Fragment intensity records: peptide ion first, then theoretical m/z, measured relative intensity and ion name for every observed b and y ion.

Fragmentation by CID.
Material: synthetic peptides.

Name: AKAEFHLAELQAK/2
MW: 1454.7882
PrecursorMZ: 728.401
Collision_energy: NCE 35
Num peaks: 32
218.150 6 y2
271.176 7 b3
330.190 4 y6^2+
346.208 10 y3
399.219 2 b7^2+
400.219 12 b4
434.737 6 b8^2+
455.261 11 y8^2+
459.293 49 y4
499.259 4 b9^2+
528.795 8 y9^2+
547.287 20 b5
555.801 5 b10^2+
588.335 37 y5
593.317 9 y10^2+
619.830 28 b11^2+
628.835 90 y11^2+
655.349 55 b12^2+
659.372 78 y6
684.346 56 b6
692.883 22 y12^2+
772.456 61 y7
797.430 61 b7
868.468 29 b8
909.515 100 y8
997.510 58 b9
1056.584 69 y9
1110.594 33 b10
1185.626 28 y10
1238.653 39 b11
1256.663 38 y11
1309.690 16 b12

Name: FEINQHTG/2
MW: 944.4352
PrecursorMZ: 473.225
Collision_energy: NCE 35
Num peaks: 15
177.087 3 y2
277.118 81 b2
314.146 6 y3
335.169 4 y6^2+
385.185 2 b6^2+
390.202 12 b3
399.691 2 y7^2+
435.709 14 b7^2+
442.204 8 y4
504.245 3 b4
556.247 39 y5
632.304 2 b5
669.331 100 y6
769.363 4 b6
798.374 6 y7

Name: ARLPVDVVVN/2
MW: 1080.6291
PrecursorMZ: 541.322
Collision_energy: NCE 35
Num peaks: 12
232.129 16 y2
331.198 9 y3
341.230 1 b3
376.227 1 b7^2+
425.761 27 b8^2+
475.295 100 b9^2+
505.803 4 y9^2+
652.378 2 b6
751.446 17 b7
850.515 46 b8
854.498 2 y8
949.583 31 b9

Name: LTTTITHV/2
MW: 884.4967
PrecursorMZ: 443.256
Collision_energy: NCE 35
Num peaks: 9
215.139 45 b2
336.190 10 y6^2+
356.193 20 y3
384.716 10 b7^2+
469.277 15 y4
530.318 10 b5
570.325 15 y5
671.372 100 y6
772.420 5 y7

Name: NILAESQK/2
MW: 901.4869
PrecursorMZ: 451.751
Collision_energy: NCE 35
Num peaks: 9
228.134 26 b2
341.218 11 b3
362.203 2 y3
394.729 2 y7^2+
412.255 3 b4
491.246 5 y4
541.298 1 b5
562.283 21 y5
675.367 100 y6

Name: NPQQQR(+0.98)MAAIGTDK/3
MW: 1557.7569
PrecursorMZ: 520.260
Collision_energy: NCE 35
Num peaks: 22
212.103 2 b2
267.150 2 y5^2+
302.669 2 y6^2+
340.162 2 b3
363.187 1 y3
377.186 6 b6^2+
420.209 15 y4
442.706 5 b7^2+
478.224 10 b8^2+
482.250 100 y9^2+
513.743 3 b9^2+
533.293 9 y5
546.279 5 y10^2+
570.285 6 b10^2+
604.330 17 y6
610.309 24 y11^2+
674.338 21 y12^2+
675.367 8 y7
706.833 11 b13^2+
722.864 7 y13^2+
806.408 2 y8
1026.479 1 b9

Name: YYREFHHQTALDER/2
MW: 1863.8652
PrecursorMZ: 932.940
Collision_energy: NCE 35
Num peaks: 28
304.162 49 y2
327.134 1 b2
419.188 1 y3
483.235 5 b3
532.273 1 y4
581.265 1 b8^2+
603.310 3 y5
612.278 5 b4
667.307 2 b10^2+
704.357 5 y6
723.849 3 b11^2+
759.346 5 b5
769.877 2 y12^2+
781.363 11 b12^2+
832.416 5 y7
845.884 2 b13^2+
851.408 3 y13^2+
896.405 10 b6
969.475 9 y8
1033.464 6 b7
1106.534 7 y9
1161.522 5 b8
1253.602 8 y10
1333.607 3 b10
1382.645 6 y11
1446.691 3 b11
1561.718 100 b12
1690.761 8 b13

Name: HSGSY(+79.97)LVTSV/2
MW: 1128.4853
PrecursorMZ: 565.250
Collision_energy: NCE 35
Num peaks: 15
205.118 34 y2
282.120 1 b3
306.166 42 y3
363.136 4 b6^2+
405.234 7 y4
412.671 2 b7^2+
463.194 30 b8^2+
506.710 37 b9^2+
518.318 6 y5
612.181 5 b5
725.265 12 b6
824.334 89 b7
905.402 2 y8
925.382 100 b8
1012.414 8 b9

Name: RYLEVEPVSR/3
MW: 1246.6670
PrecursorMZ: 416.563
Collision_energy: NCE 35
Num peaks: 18
175.119 2 y1
229.640 67 y4^2+
262.151 9 y2
281.653 2 b4^2+
294.161 4 y5^2+
331.187 25 b5^2+
343.695 4 y6^2+
361.219 6 y3
395.708 100 b6^2+
408.217 5 y7^2+
433.256 3 b3
444.235 2 b7^2+
458.272 95 y4
493.769 1 b8^2+
562.298 26 b4
587.315 7 y5
661.367 21 b5
790.409 20 b6